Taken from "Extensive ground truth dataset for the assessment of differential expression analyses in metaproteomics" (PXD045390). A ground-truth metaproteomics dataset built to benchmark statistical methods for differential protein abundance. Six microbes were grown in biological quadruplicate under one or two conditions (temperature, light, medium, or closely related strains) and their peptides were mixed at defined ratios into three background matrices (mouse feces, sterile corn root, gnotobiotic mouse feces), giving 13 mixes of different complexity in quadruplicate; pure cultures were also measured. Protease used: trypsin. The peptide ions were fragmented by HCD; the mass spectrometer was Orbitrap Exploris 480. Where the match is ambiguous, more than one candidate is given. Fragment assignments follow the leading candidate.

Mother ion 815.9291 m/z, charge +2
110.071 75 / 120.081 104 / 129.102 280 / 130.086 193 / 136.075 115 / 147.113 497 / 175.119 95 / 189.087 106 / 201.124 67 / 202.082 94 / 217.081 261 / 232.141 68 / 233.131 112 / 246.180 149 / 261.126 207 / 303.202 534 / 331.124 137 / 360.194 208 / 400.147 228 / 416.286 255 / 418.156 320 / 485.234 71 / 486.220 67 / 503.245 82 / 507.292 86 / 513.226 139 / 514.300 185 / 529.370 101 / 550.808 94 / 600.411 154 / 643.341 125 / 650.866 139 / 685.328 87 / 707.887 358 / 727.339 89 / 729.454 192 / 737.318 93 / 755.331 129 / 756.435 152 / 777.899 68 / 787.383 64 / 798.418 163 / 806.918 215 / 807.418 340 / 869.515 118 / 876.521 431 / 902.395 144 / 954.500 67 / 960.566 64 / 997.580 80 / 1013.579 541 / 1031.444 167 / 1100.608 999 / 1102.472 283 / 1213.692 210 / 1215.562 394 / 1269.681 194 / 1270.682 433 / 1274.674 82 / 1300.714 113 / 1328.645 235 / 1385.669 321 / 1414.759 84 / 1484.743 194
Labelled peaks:
* 110.07 = Imm-H
* 120.08 = Imm-F
* 129.10 = y1-H2O
* 130.09 = y1-NH3
* 147.11 = y1
* 189.09 = a2
* 201.12 = internal SL
* 202.08 = internal NS
* 217.08 = b2
* 246.18 = y2
* 303.20 = y3
* 331.12 = b3
* 400.15 = b4-H2O
* 416.29 = y4
* 418.16 = b4
* 507.29 = y9++
* 513.23 = b5-H2O
* 529.37 = y5
* 550.81 = y10++
* 600.41 = y6
* 650.87 = y12++
* 707.89 = y13++
* 727.34 = a7
* 729.45 = y7
* 737.32 = b7-H2O
* 755.33 = b7
* 806.92 = p-H2O++
* 807.42 = p-NH3++
* 876.52 = y8
* 902.40 = b8
* 1013.58 = y9
* 1031.44 = b9
* 1100.61 = y10
* 1102.47 = b10
* 1213.69 = y11
* 1215.56 = b11
* 1300.71 = y12
* 1328.65 = b12
* 1385.67 = b13
* 1414.76 = y13
* 1484.74 = b14
Candidates: {"SENSLSHFEALLGVK": 0.99}
Modifications: none | Formula: C72H115N19O24 | Precursor error: +4.5 ppm | Intensity explained: 77% | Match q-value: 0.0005 | Neutral mass: 1629.844 Da | Residues the ladder does not order: S1-E2